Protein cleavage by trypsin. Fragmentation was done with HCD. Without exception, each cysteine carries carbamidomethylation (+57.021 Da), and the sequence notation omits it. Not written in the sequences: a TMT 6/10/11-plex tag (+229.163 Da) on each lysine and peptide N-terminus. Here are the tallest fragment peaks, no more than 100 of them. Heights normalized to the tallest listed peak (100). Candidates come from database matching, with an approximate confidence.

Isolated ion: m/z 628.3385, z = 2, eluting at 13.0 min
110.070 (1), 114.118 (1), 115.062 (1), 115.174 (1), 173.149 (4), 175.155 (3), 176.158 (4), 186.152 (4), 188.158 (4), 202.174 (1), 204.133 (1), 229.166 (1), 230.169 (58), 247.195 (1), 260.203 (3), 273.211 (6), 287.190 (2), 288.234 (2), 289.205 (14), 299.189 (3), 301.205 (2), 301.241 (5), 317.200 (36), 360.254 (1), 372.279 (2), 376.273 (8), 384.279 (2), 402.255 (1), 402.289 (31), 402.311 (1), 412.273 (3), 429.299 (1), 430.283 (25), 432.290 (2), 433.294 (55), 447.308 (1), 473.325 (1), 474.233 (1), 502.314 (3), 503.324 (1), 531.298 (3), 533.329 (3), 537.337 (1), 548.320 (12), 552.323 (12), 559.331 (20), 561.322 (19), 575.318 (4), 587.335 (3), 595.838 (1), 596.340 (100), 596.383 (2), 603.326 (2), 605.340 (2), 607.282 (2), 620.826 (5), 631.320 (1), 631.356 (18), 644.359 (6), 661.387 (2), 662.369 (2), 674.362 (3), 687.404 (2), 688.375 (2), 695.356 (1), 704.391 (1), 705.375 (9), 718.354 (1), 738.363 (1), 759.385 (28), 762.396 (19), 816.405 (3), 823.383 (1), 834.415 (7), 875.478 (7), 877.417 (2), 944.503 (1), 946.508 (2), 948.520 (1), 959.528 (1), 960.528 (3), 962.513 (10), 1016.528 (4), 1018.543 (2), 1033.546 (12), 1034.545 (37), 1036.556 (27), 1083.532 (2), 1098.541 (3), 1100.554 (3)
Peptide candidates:
  SIMM[Oxidation]DGK (prob. 99%)
Molecular formula: C47[13C]8H96N10[15N]2O16S2; Calculated monoisotopic mass: 1254.6718 Da; Cleavages seen: 6 of 6; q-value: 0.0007; Stretches of unproven order: none
Fragment ions: 230.17 whole tag, 289.21 a1, 317.20 b1, 376.27 y1, 402.29 a2, 412.27 b2-H2O, 430.28 b2, 433.29 y2, 531.30 y3-NH3, 533.33 a3, 548.32 y3, 561.32 b3, 596.34 prec-CH4SO++, 631.36 y4-CH4SO, 644.36 b4-CH4SO, 695.36 y4, 759.39 b5-CH4SO, 762.40 y5-CH4SO, 816.41 b6-CH4SO, 823.38 b5, 875.48 y6-CH4SO